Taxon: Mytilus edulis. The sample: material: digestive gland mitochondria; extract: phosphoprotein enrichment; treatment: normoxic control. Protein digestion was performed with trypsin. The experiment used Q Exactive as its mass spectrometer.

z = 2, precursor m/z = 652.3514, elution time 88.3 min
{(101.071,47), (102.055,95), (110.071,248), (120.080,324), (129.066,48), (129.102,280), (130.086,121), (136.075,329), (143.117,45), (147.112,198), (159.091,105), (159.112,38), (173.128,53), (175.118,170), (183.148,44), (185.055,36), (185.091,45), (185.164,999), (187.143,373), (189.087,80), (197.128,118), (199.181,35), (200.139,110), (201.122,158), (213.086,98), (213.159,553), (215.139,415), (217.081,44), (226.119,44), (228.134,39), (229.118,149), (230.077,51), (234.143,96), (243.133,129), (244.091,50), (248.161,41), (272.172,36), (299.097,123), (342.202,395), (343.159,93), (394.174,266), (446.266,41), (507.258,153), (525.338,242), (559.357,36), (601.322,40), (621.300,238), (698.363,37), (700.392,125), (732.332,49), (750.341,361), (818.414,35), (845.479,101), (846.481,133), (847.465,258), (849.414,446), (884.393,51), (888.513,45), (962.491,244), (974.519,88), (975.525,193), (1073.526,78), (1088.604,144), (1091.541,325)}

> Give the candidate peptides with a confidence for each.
{"LVEIVENLC[+57.0215]SK": "very strong"}

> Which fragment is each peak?
185.164 is a2, 213.159 is b2, 849.414 is y7, 215.139 is int(EI-CO), 342.202 is b3, 750.341 is y6, 1091.541 is y9, 129.102 is y1-H2O, 394.174 is y3, 962.491 is y8, 621.300 is y5, 147.112 is y1, 201.122 is int(VE-CO), 507.258 is y4, 229.118 is int(VE), 243.133 is int(EI), 130.086 is y1-NH3, 200.139 is int(NL-CO), 234.143 is y2, 102.055 is imm(E), 343.159 is int(VEN), 1073.526 is y9-H2O, 244.091 is int(EN), 732.332 is y6-H2O, 228.134 is int(NL)

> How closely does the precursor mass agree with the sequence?
Taking 652.3499 as the calculated m/z, the error equals +2.2 ppm.

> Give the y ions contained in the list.
y1, y2, y3, y4, y5, y6, y7, y8 and y9.

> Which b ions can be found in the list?
b2 and b3.